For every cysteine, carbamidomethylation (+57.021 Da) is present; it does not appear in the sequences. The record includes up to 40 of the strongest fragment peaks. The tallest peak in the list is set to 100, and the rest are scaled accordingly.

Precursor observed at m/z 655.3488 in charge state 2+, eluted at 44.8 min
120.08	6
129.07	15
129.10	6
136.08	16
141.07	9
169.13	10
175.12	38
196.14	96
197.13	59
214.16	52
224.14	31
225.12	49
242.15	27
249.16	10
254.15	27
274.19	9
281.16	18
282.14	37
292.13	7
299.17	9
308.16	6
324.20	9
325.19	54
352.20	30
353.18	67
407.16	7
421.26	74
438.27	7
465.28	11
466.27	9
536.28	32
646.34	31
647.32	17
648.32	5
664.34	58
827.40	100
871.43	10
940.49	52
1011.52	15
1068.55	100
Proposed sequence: QLGALYQDFVR
Chance of being right: 99%
Chemical formula: C60H92N16O17
Calculated mass: 1308.6826 Da
Explained intensity: 74%
Source protein: Gamma-enolase (ENO2, P09104)
Position in protein: 275-285
Labelled peaks: 175.12 [y1] | 274.19 [y2] | 421.26 [y3] | 536.28 [y4] | 664.34 [y5] | 827.40 [y6] | 940.49 [y7] | 1011.52 [y8] | 1068.55 [y9] | 242.15 [b2] | 299.17 [b3] | 224.14 [b2-H2O] | 225.12 [b2-NH3] | 281.16 [b3-H2O] | 282.14 [b3-NH3] | 352.20 [b4-H2O] | 353.18 [b4-NH3] | 465.28 [b5-H2O] | 466.27 [b5-NH3] | 871.43 [b8-H2O] | 214.16 [a2] | 646.34 [p-H2O^2+] | 129.07 [int. GA] | 292.13 [int. YQ] | 407.16 [int. YQD] | 120.08 [imm F] | 136.08 [imm Y]

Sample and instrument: The sample under study is from Homo sapiens. Fragmentation = HCD.